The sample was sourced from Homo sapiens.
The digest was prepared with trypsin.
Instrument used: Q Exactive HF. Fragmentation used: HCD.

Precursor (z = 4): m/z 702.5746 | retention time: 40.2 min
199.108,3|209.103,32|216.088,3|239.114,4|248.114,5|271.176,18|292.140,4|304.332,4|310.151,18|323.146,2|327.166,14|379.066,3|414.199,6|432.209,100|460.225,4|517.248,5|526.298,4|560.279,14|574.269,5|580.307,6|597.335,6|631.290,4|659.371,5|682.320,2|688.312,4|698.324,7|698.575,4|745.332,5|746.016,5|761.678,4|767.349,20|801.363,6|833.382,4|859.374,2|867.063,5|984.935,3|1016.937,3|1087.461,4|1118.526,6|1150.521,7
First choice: AHTPTPGIYM[Oxidation]GRPTHSGGGGGGGGGGGGGGGGR (0.90)
Modifications: oxidation on M10
Elemental formula: C113H175N43O40S
Theoretical neutral mass: 2806.2702 Da
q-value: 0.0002
Protein: Transformer-2 protein homolog alpha (TRA2A, Q13595)
Organism: Homo sapiens
Observed mass: 2806.269 Da
Residues the ladder does not order: A1-H2, P4-T5, P6-I8, Y9-G11, R12-S16, G28-R33
Fragment assignments: 209.103 is b2; 292.140 is b3-H2O; 310.151 is b3; 460.225 is y6; 517.248 is y7; 574.269 is y8; 631.290 is y9; 688.312 is y10; 698.324 is prec-NH3^4; 698.575 is prec-NH3^4 iso1; 745.332 is y11; 767.349 is y28^3; 833.382 is y22^2; 859.374 is y13; 867.063 is y31^3; 1016.937 is y25^2; 1087.461 is y17; 1118.526 is y28-CH4SO^2; 1150.521 is y28^2